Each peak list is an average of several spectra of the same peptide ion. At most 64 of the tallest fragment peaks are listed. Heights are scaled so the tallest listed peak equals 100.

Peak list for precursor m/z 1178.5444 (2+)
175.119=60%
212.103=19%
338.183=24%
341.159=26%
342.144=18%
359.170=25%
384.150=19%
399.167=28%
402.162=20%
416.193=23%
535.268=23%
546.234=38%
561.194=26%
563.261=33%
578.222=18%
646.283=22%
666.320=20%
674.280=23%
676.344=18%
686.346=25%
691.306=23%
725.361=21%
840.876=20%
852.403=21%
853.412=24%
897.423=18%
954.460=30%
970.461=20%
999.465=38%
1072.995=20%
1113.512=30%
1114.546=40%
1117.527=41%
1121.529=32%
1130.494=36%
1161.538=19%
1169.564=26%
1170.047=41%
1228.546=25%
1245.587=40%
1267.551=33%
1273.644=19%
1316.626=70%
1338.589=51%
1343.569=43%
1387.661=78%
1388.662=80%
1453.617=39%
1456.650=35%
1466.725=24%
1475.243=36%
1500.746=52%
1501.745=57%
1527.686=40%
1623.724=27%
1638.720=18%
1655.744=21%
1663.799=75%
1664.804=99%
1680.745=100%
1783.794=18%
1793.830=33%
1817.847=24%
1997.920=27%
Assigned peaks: 175.119 y1, 212.103 b2, 341.159 b3-H2O, 342.144 b3-NH3, 359.170 b3, 399.167 b4-NH3, 416.193 b4, 535.268 a5, 546.234 b5-NH3, 563.261 b5, 676.344 b6, 840.876 y14 2+, 897.423 y15 2+, 970.461 y7, 999.465 y17 2+, 1072.995 y18 2+, 1121.529 y19 2+, 1130.494 y8, 1267.551 y9, 1338.589 y10, 1453.617 y11, 1623.724 y13, 1680.745 y14, 1793.830 y15, 1997.920 y17
Assignment: NPFGFIGGIDAHC(+57.02)FNEEYLR (0.99)
Mods: carbamidomethylation on C13
Molecular formula: C107H150N28O31S
Calculated monoisotopic mass: 2355.0743 Da
Explained intensity: 37%
Cleavages seen: 13 of 19
Protein match: Constitutive ornithine decarboxylase (speC, P21169)
Residues: 239-258
Organism: Escherichia coli

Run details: The sample originates from Escherichia coli. Fragmentation technique: HCD.